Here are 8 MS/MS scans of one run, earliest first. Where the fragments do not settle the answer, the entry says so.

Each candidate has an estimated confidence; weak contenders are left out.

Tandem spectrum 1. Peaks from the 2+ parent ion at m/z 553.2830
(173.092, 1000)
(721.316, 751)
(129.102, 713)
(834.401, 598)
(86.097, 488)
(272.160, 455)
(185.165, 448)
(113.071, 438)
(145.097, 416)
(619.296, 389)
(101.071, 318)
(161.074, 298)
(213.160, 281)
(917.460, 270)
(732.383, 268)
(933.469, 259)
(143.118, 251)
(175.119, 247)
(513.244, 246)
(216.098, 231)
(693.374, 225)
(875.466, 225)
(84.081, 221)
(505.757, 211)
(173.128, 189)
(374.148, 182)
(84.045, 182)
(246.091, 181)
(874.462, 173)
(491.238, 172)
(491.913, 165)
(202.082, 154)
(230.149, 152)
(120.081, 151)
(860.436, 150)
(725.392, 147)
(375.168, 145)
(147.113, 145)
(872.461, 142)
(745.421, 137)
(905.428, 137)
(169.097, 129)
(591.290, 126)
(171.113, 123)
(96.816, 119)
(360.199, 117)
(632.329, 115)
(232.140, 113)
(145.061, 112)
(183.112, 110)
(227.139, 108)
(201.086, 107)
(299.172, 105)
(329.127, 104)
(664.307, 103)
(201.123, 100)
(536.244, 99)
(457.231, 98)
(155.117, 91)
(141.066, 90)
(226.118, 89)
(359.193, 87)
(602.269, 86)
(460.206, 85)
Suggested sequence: TAVIGQEEMK
Certainty: 0.99
Close rivals: n/a
Mass error: +2.7 ppm | Bond coverage: 5 of 9 | Precursor neutral mass: 1104.551 Da
Peaks accounted for:
(173.092, 1000) <b2>
(721.316, 751) <y6>
(129.102, 713) <y1-H2O>
(834.401, 598) <y7>
(86.097, 488) <imm(L/I)>
(272.160, 455) <b3>
(185.165, 448) <n/a>
(113.071, 438) <n/a>
(145.097, 416) <a2>
(619.296, 389) <n/a>
(101.071, 318) <imm(Q)>
(161.074, 298) <n/a>
(213.160, 281) <n/a>
(917.460, 270) <n/a>
(732.383, 268) <n/a>
(933.469, 259) <y8>
(143.118, 251) <n/a>
(175.119, 247) <n/a>
(513.244, 246) <n/a>
(216.098, 231) <n/a>
(693.374, 225) <n/a>
(875.466, 225) <n/a>
(84.081, 221) <imm(K-NH3)>
(505.757, 211) <n/a>
(173.128, 189) <n/a>
(374.148, 182) <n/a>
(84.045, 182) <imm(E-H2O)>
(246.091, 181) <n/a>
(874.462, 173) <n/a>
(491.238, 172) <n/a>
(491.913, 165) <n/a>
(202.082, 154) <n/a>
(230.149, 152) <n/a>
(120.081, 151) <n/a>
(860.436, 150) <n/a>
(725.392, 147) <n/a>
(375.168, 145) <n/a>
(147.113, 145) <y1>
(872.461, 142) <n/a>
(745.421, 137) <n/a>
(905.428, 137) <n/a>
(169.097, 129) <n/a>
(591.290, 126) <n/a>
(171.113, 123) <n/a>
(96.816, 119) <n/a>
(360.199, 117) <n/a>
(632.329, 115) <n/a>
(232.140, 113) <n/a>
(145.061, 112) <n/a>
(183.112, 110) <n/a>
(227.139, 108) <n/a>
(201.086, 107) <n/a>
(299.172, 105) <int. IGQ>
(329.127, 104) <n/a>
(664.307, 103) <n/a>
(201.123, 100) <n/a>
(536.244, 99) <y4>
(457.231, 98) <n/a>
(155.117, 91) <n/a>
(141.066, 90) <n/a>
(226.118, 89) <n/a>
(359.193, 87) <n/a>
(602.269, 86) <n/a>
(460.206, 85) <n/a>

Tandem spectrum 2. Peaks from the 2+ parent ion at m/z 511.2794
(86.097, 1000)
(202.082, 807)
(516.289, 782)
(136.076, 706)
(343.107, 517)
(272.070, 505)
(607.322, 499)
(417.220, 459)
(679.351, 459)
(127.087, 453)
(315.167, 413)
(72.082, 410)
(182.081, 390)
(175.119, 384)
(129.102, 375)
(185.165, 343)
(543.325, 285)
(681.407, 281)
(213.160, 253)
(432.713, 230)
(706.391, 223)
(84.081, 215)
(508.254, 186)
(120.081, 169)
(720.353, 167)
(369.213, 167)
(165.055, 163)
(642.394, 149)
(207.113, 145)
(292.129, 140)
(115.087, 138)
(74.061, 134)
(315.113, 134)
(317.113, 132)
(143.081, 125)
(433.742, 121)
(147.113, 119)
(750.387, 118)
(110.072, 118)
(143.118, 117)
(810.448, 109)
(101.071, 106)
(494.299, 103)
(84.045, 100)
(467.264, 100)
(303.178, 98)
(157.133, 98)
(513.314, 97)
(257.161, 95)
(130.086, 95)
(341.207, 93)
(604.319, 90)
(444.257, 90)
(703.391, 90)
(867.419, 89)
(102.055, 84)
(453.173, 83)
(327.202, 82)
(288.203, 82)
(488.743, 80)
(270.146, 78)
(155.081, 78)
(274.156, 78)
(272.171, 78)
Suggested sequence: SNLVVSVM(ox)R with an M+1 precursor
Certainty: 0.99
Close rivals: n/a
Bond coverage: 6 of 8 | Precursor neutral mass: 1020.544 Da (M+1 peak)
Peaks accounted for:
(86.097, 1000) <imm(L/I)>
(202.082, 807) <b2>
(516.289, 782) <n/a>
(136.076, 706) <n/a>
(343.107, 517) <n/a>
(272.070, 505) <n/a>
(607.322, 499) <y5>
(417.220, 459) <n/a>
(679.351, 459) <n/a>
(127.087, 453) <n/a>
(315.167, 413) <b3>
(72.082, 410) <imm(V)>
(182.081, 390) <n/a>
(175.119, 384) <y1>
(129.102, 375) <n/a>
(185.165, 343) <n/a>
(543.325, 285) <y5-CH4SO>
(681.407, 281) <n/a>
(213.160, 253) <n/a>
(432.713, 230) <n/a>
(706.391, 223) <y6>
(84.081, 215) <n/a>
(508.254, 186) <y4>
(120.081, 169) <n/a>
(720.353, 167) <n/a>
(369.213, 167) <n/a>
(165.055, 163) <n/a>
(642.394, 149) <y6-CH4SO>
(207.113, 145) <n/a>
(292.129, 140) <n/a>
(115.087, 138) <n/a>
(74.061, 134) <n/a>
(315.113, 134) <n/a>
(317.113, 132) <n/a>
(143.081, 125) <n/a>
(433.742, 121) <n/a>
(147.113, 119) <n/a>
(750.387, 118) <n/a>
(110.072, 118) <n/a>
(143.118, 117) <n/a>
(810.448, 109) <n/a>
(101.071, 106) <n/a>
(494.299, 103) <n/a>
(84.045, 100) <n/a>
(467.264, 100) <y8^2+>
(303.178, 98) <n/a>
(157.133, 98) <n/a>
(513.314, 97) <n/a>
(257.161, 95) <n/a>
(130.086, 95) <n/a>
(341.207, 93) <n/a>
(604.319, 90) <n/a>
(444.257, 90) <y4-CH4SO>
(703.391, 90) <n/a>
(867.419, 89) <n/a>
(102.055, 84) <n/a>
(453.173, 83) <n/a>
(327.202, 82) <int. NLV>
(288.203, 82) <n/a>
(488.743, 80) <n/a>
(270.146, 78) <n/a>
(155.081, 78) <n/a>
(274.156, 78) <n/a>
(272.171, 78) <n/a>

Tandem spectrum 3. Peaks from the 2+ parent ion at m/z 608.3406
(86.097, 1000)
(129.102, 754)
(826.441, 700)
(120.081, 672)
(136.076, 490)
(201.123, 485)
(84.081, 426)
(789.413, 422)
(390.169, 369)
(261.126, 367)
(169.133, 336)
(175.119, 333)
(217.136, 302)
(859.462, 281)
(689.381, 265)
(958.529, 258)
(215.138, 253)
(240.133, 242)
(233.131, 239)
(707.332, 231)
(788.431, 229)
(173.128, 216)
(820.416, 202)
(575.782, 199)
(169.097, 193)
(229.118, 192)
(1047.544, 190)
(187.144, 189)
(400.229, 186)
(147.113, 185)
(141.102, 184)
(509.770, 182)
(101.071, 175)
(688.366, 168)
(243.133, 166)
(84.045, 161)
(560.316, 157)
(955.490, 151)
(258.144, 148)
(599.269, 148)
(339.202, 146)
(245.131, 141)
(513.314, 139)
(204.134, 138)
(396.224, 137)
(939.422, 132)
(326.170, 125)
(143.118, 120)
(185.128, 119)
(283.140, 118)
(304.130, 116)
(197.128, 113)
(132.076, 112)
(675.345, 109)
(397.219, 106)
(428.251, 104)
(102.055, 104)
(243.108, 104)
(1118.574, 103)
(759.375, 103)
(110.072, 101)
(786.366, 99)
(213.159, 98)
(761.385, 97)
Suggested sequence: (cam)-VTVAIQGESVR
Certainty: 0.55
Close rivals: other, probability 0.45
Precursor neutral mass: 1214.667 Da
Peaks accounted for:
(86.097, 1000) <imm(L/I)>
(129.102, 754) <a1>
(826.441, 700) <n/a>
(120.081, 672) <n/a>
(136.076, 490) <n/a>
(201.123, 485) <n/a>
(84.081, 426) <n/a>
(789.413, 422) <n/a>
(390.169, 369) <n/a>
(261.126, 367) <n/a>
(169.133, 336) <n/a>
(175.119, 333) <y1>
(217.136, 302) <n/a>
(859.462, 281) <y8>
(689.381, 265) <n/a>
(958.529, 258) <y9>
(215.138, 253) <n/a>
(240.133, 242) <b2-H2O>
(233.131, 239) <n/a>
(707.332, 231) <n/a>
(788.431, 229) <y7>
(173.128, 216) <n/a>
(820.416, 202) <n/a>
(575.782, 199) <n/a>
(169.097, 193) <n/a>
(229.118, 192) <n/a>
(1047.544, 190) <n/a>
(187.144, 189) <n/a>
(400.229, 186) <n/a>
(147.113, 185) <n/a>
(141.102, 184) <n/a>
(509.770, 182) <n/a>
(101.071, 175) <imm(Q)>
(688.366, 168) <n/a>
(243.133, 166) <n/a>
(84.045, 161) <imm(E-H2O)>
(560.316, 157) <n/a>
(955.490, 151) <n/a>
(258.144, 148) <b2>
(599.269, 148) <n/a>
(339.202, 146) <b3-H2O>
(245.131, 141) <n/a>
(513.314, 139) <n/a>
(204.134, 138) <n/a>
(396.224, 137) <n/a>
(939.422, 132) <n/a>
(326.170, 125) <n/a>
(143.118, 120) <n/a>
(185.128, 119) <n/a>
(283.140, 118) <n/a>
(304.130, 116) <n/a>
(197.128, 113) <n/a>
(132.076, 112) <n/a>
(675.345, 109) <y6>
(397.219, 106) <n/a>
(428.251, 104) <b4>
(102.055, 104) <imm(E)>
(243.108, 104) <n/a>
(1118.574, 103) <n/a>
(759.375, 103) <n/a>
(110.072, 101) <n/a>
(786.366, 99) <n/a>
(213.159, 98) <n/a>
(761.385, 97) <n/a>

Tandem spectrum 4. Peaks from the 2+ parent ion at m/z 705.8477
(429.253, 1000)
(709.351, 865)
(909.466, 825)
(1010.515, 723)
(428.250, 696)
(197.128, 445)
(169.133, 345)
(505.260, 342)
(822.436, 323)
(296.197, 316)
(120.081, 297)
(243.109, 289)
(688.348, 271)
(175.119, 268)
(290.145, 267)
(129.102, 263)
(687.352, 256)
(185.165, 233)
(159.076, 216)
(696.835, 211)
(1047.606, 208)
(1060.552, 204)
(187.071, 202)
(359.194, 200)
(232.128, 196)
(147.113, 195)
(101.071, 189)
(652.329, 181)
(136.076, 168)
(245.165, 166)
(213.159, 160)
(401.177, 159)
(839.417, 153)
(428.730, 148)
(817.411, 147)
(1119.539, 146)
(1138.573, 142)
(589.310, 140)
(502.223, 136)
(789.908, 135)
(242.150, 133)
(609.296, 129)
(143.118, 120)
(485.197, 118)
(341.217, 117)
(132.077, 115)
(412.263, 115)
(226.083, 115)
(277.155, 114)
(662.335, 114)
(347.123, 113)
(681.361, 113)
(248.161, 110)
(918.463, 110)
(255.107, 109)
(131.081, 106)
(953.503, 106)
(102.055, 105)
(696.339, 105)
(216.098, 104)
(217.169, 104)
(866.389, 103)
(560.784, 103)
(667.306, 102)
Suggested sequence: ASNQTSLGFGAT(fo)TK
Certainty: 0.85
Close rivals: other, probability 0.15
Mass error: +1.5 ppm | Bond coverage: 10 of 13 | Precursor neutral mass: 1409.681 Da
Peaks accounted for:
(429.253, 1000) <n/a>
(709.351, 865) <y7>
(909.466, 825) <y9>
(1010.515, 723) <y10>
(428.250, 696) <n/a>
(197.128, 445) <n/a>
(169.133, 345) <n/a>
(505.260, 342) <y5>
(822.436, 323) <y8>
(296.197, 316) <n/a>
(120.081, 297) <imm(F)>
(243.109, 289) <n/a>
(688.348, 271) <n/a>
(175.119, 268) <n/a>
(290.145, 267) <n/a>
(129.102, 263) <y1-H2O>
(687.352, 256) <n/a>
(185.165, 233) <n/a>
(159.076, 216) <b2>
(696.835, 211) <parent-H2O^2+>
(1047.606, 208) <n/a>
(1060.552, 204) <n/a>
(187.071, 202) <n/a>
(359.194, 200) <y3-H2O>
(232.128, 196) <n/a>
(147.113, 195) <y1>
(101.071, 189) <imm(Q)>
(652.329, 181) <y6>
(136.076, 168) <n/a>
(245.165, 166) <n/a>
(213.159, 160) <n/a>
(401.177, 159) <b4>
(839.417, 153) <n/a>
(428.730, 148) <n/a>
(817.411, 147) <n/a>
(1119.539, 146) <n/a>
(1138.573, 142) <y11>
(589.310, 140) <n/a>
(502.223, 136) <b5>
(789.908, 135) <n/a>
(242.150, 133) <n/a>
(609.296, 129) <n/a>
(143.118, 120) <n/a>
(485.197, 118) <b5-NH3>
(341.217, 117) <n/a>
(132.077, 115) <n/a>
(412.263, 115) <n/a>
(226.083, 115) <n/a>
(277.155, 114) <n/a>
(662.335, 114) <n/a>
(347.123, 113) <n/a>
(681.361, 113) <n/a>
(248.161, 110) <y2>
(918.463, 110) <n/a>
(255.107, 109) <b3-H2O>
(131.081, 106) <a2>
(953.503, 106) <n/a>
(102.055, 105) <n/a>
(696.339, 105) <n/a>
(216.098, 104) <n/a>
(217.169, 104) <n/a>
(866.389, 103) <n/a>
(560.784, 103) <y11-H2O^2+>
(667.306, 102) <n/a>

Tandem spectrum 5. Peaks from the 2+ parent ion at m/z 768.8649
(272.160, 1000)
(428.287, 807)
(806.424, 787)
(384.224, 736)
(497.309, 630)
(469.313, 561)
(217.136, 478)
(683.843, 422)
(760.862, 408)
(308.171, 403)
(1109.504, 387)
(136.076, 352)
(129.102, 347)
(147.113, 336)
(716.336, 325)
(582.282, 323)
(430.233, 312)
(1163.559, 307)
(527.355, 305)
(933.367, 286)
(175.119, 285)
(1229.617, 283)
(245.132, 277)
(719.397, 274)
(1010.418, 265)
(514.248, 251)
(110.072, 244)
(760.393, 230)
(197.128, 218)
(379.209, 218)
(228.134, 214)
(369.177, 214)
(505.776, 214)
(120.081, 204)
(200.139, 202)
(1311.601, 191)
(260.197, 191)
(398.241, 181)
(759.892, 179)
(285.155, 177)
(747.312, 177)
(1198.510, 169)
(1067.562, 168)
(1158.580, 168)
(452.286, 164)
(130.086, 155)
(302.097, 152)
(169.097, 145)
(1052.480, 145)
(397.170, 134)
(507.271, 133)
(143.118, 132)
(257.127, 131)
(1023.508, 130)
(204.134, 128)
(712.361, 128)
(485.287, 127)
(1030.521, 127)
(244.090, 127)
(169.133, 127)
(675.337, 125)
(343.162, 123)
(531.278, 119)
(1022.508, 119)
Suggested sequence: MIEPGYDSLTPE(cam)K
Certainty: 0.40
Close rivals: other, probability 0.60
Precursor neutral mass: 1535.715 Da
Peaks accounted for:
(272.160, 1000) <n/a>
(428.287, 807) <n/a>
(806.424, 787) <n/a>
(384.224, 736) <n/a>
(497.309, 630) <n/a>
(469.313, 561) <n/a>
(217.136, 478) <a2>
(683.843, 422) <n/a>
(760.862, 408) <n/a>
(308.171, 403) <n/a>
(1109.504, 387) <n/a>
(136.076, 352) <imm(Y)>
(129.102, 347) <y1-H2O>
(147.113, 336) <y1>
(716.336, 325) <n/a>
(582.282, 323) <y10^2+>
(430.233, 312) <y3>
(1163.559, 307) <y10>
(527.355, 305) <n/a>
(933.367, 286) <n/a>
(175.119, 285) <n/a>
(1229.617, 283) <n/a>
(245.132, 277) <b2>
(719.397, 274) <n/a>
(1010.418, 265) <n/a>
(514.248, 251) <y4-NH3>
(110.072, 244) <n/a>
(760.393, 230) <n/a>
(197.128, 218) <n/a>
(379.209, 218) <n/a>
(228.134, 214) <n/a>
(369.177, 214) <n/a>
(505.776, 214) <n/a>
(120.081, 204) <n/a>
(200.139, 202) <n/a>
(1311.601, 191) <n/a>
(260.197, 191) <n/a>
(398.241, 181) <n/a>
(759.892, 179) <n/a>
(285.155, 177) <n/a>
(747.312, 177) <n/a>
(1198.510, 169) <n/a>
(1067.562, 168) <n/a>
(1158.580, 168) <n/a>
(452.286, 164) <n/a>
(130.086, 155) <y1-NH3>
(302.097, 152) <n/a>
(169.097, 145) <n/a>
(1052.480, 145) <n/a>
(397.170, 134) <n/a>
(507.271, 133) <n/a>
(143.118, 132) <n/a>
(257.127, 131) <n/a>
(1023.508, 130) <n/a>
(204.134, 128) <n/a>
(712.361, 128) <n/a>
(485.287, 127) <n/a>
(1030.521, 127) <n/a>
(244.090, 127) <n/a>
(169.133, 127) <n/a>
(675.337, 125) <n/a>
(343.162, 123) <n/a>
(531.278, 119) <y4>
(1022.508, 119) <n/a>

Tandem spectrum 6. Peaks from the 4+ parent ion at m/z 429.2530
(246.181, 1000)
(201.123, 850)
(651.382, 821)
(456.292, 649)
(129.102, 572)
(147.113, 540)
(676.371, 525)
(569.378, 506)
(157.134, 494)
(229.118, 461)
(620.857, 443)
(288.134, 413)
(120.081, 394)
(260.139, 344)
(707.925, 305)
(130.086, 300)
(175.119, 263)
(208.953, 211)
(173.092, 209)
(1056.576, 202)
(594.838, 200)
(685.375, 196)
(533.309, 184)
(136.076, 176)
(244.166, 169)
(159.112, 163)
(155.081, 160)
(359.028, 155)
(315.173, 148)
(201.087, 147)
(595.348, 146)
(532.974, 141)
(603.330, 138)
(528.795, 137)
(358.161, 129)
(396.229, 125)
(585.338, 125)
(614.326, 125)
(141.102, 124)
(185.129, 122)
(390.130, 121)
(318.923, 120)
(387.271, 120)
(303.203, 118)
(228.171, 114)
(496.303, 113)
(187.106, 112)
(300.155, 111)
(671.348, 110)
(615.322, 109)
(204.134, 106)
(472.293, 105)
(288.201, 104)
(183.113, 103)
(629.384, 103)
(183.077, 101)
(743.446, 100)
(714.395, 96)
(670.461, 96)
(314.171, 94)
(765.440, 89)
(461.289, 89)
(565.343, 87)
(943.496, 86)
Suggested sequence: VEAIIRPFK(cam)LEDVK
Certainty: 0.65
Close rivals: other, probability 0.35
Precursor neutral mass: 1712.983 Da
Peaks accounted for:
(246.181, 1000) <y2>
(201.123, 850) <a2>
(651.382, 821) <y10^2+>
(456.292, 649) <n/a>
(129.102, 572) <y1-H2O>
(147.113, 540) <y1>
(676.371, 525) <n/a>
(569.378, 506) <n/a>
(157.134, 494) <n/a>
(229.118, 461) <b2>
(620.857, 443) <n/a>
(288.134, 413) <n/a>
(120.081, 394) <imm(F)>
(260.139, 344) <n/a>
(707.925, 305) <y11^2+>
(130.086, 300) <y1-NH3>
(175.119, 263) <n/a>
(208.953, 211) <n/a>
(173.092, 209) <n/a>
(1056.576, 202) <n/a>
(594.838, 200) <y9^2+>
(685.375, 196) <n/a>
(533.309, 184) <n/a>
(136.076, 176) <n/a>
(244.166, 169) <n/a>
(159.112, 163) <n/a>
(155.081, 160) <n/a>
(359.028, 155) <n/a>
(315.173, 148) <n/a>
(201.087, 147) <n/a>
(595.348, 146) <n/a>
(532.974, 141) <n/a>
(603.330, 138) <y5>
(528.795, 137) <n/a>
(358.161, 129) <int. LED>
(396.229, 125) <n/a>
(585.338, 125) <n/a>
(614.326, 125) <n/a>
(141.102, 124) <n/a>
(185.129, 122) <n/a>
(390.130, 121) <n/a>
(318.923, 120) <n/a>
(387.271, 120) <n/a>
(303.203, 118) <n/a>
(228.171, 114) <y2-H2O>
(496.303, 113) <n/a>
(187.106, 112) <n/a>
(300.155, 111) <b3>
(671.348, 110) <n/a>
(615.322, 109) <n/a>
(204.134, 106) <n/a>
(472.293, 105) <n/a>
(288.201, 104) <n/a>
(183.113, 103) <n/a>
(629.384, 103) <n/a>
(183.077, 101) <n/a>
(743.446, 100) <y12^2+>
(714.395, 96) <n/a>
(670.461, 96) <n/a>
(314.171, 94) <int. EAI>
(765.440, 89) <n/a>
(461.289, 89) <n/a>
(565.343, 87) <n/a>
(943.496, 86) <n/a>

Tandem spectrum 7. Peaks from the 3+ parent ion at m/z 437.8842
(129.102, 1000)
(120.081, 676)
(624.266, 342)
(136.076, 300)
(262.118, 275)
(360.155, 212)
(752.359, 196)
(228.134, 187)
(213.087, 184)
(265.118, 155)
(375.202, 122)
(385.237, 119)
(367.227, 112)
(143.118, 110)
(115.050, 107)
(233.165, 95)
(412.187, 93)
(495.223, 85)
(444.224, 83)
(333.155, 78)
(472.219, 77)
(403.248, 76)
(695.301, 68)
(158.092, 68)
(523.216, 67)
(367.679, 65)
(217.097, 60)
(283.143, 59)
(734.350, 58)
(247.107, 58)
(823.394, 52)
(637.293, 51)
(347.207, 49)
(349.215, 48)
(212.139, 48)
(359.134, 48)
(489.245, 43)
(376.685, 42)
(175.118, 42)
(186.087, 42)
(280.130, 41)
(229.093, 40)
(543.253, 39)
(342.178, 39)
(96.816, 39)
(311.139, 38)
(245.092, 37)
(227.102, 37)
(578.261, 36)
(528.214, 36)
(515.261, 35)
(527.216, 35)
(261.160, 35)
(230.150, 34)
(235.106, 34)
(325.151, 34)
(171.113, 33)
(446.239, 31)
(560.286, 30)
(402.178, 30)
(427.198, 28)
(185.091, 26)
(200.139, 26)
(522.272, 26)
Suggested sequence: GGLFNAPDVYMK
Certainty: 0.40
Close rivals: other, probability 0.60
Precursor neutral mass: 1310.631 Da
Peaks accounted for:
(129.102, 1000) <y1-H2O>
(120.081, 676) <imm(F)>
(624.266, 342) <n/a>
(136.076, 300) <imm(Y)>
(262.118, 275) <n/a>
(360.155, 212) <n/a>
(752.359, 196) <y6>
(228.134, 187) <b3>
(213.087, 184) <n/a>
(265.118, 155) <n/a>
(375.202, 122) <b4>
(385.237, 119) <n/a>
(367.227, 112) <n/a>
(143.118, 110) <n/a>
(115.050, 107) <b2>
(233.165, 95) <n/a>
(412.187, 93) <n/a>
(495.223, 85) <n/a>
(444.224, 83) <n/a>
(333.155, 78) <int. FNA>
(472.219, 77) <b5-NH3>
(403.248, 76) <n/a>
(695.301, 68) <n/a>
(158.092, 68) <n/a>
(523.216, 67) <n/a>
(367.679, 65) <y6-H2O^2+>
(217.097, 60) <n/a>
(283.143, 59) <n/a>
(734.350, 58) <y6-H2O>
(247.107, 58) <n/a>
(823.394, 52) <y7>
(637.293, 51) <y5-H2O>
(347.207, 49) <a4>
(349.215, 48) <n/a>
(212.139, 48) <n/a>
(359.134, 48) <n/a>
(489.245, 43) <b5>
(376.685, 42) <y6^2+>
(175.118, 42) <n/a>
(186.087, 42) <n/a>
(280.130, 41) <n/a>
(229.093, 40) <n/a>
(543.253, 39) <b6-NH3>
(342.178, 39) <n/a>
(96.816, 39) <n/a>
(311.139, 38) <n/a>
(245.092, 37) <n/a>
(227.102, 37) <n/a>
(578.261, 36) <n/a>
(528.214, 36) <n/a>
(515.261, 35) <n/a>
(527.216, 35) <n/a>
(261.160, 35) <n/a>
(230.150, 34) <n/a>
(235.106, 34) <n/a>
(325.151, 34) <n/a>
(171.113, 33) <n/a>
(446.239, 31) <int. LFNA>
(560.286, 30) <b6>
(402.178, 30) <n/a>
(427.198, 28) <n/a>
(185.091, 26) <n/a>
(200.139, 26) <a3>
(522.272, 26) <y4-H2O>

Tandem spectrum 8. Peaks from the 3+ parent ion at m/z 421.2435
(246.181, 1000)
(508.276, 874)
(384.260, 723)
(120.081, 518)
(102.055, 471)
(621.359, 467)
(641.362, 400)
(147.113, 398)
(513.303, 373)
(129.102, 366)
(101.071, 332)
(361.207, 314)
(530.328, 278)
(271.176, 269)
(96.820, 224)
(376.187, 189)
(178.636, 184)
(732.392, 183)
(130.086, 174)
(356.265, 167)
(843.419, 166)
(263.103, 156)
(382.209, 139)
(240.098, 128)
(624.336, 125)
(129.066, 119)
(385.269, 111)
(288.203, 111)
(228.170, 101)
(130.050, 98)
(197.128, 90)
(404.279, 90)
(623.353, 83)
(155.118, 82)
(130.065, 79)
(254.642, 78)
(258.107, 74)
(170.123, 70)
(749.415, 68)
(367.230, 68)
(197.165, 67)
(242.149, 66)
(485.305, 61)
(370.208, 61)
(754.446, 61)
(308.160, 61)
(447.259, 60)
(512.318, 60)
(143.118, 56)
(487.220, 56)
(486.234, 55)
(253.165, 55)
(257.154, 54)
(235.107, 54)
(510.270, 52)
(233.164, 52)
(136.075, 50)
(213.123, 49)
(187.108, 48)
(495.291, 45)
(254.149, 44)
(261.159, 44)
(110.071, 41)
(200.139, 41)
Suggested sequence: KAAIEQLFDVK
Certainty: 0.99
Close rivals: n/a
Mass error: +0.7 ppm | Bond coverage: 9 of 10 | Precursor neutral mass: 1260.709 Da
Peaks accounted for:
(246.181, 1000) <y2>
(508.276, 874) <y4>
(384.260, 723) <b4>
(120.081, 518) <imm(F)>
(102.055, 471) <imm(E)>
(621.359, 467) <y5>
(641.362, 400) <b6>
(147.113, 398) <y1>
(513.303, 373) <b5>
(129.102, 366) <y1-H2O>
(101.071, 332) <imm(Q)>
(361.207, 314) <y3>
(530.328, 278) <n/a>
(271.176, 269) <b3>
(96.820, 224) <n/a>
(376.187, 189) <int. LFD>
(178.636, 184) <n/a>
(732.392, 183) <y6-NH3>
(130.086, 174) <y1-NH3>
(356.265, 167) <a4>
(843.419, 166) <n/a>
(263.103, 156) <int. FD>
(382.209, 139) <n/a>
(240.098, 128) <int. EQ-H2O>
(624.336, 125) <b6-NH3>
(129.066, 119) <n/a>
(385.269, 111) <n/a>
(288.203, 111) <n/a>
(228.170, 101) <y2-H2O>
(130.050, 98) <n/a>
(197.128, 90) <n/a>
(404.279, 90) <n/a>
(623.353, 83) <b6-H2O>
(155.118, 82) <n/a>
(130.065, 79) <n/a>
(254.642, 78) <y4^2+>
(258.107, 74) <int. EQ>
(170.123, 70) <n/a>
(749.415, 68) <y6>
(367.230, 68) <b4-NH3>
(197.165, 67) <n/a>
(242.149, 66) <int. QL>
(485.305, 61) <a5>
(370.208, 61) <n/a>
(754.446, 61) <b7>
(308.160, 61) <n/a>
(447.259, 60) <n/a>
(512.318, 60) <n/a>
(143.118, 56) <n/a>
(487.220, 56) <n/a>
(486.234, 55) <n/a>
(253.165, 55) <b3-H2O>
(257.154, 54) <b5^2+>
(235.107, 54) <int. FD-CO>
(510.270, 52) <n/a>
(233.164, 52) <int. LF-CO>
(136.075, 50) <n/a>
(213.123, 49) <n/a>
(187.108, 48) <n/a>
(495.291, 45) <b5-H2O>
(254.149, 44) <b3-NH3>
(261.159, 44) <int. LF>
(110.071, 41) <n/a>
(200.139, 41) <b2>

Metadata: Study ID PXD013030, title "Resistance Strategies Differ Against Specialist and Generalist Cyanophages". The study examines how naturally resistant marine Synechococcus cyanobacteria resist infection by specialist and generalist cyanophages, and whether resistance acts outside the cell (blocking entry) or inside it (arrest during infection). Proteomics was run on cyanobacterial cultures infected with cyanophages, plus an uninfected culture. Sample details: organism: Synechococcus; treatment: uninfected. Cleaved with trypsin. Acquisition: HCD on Q Exactive.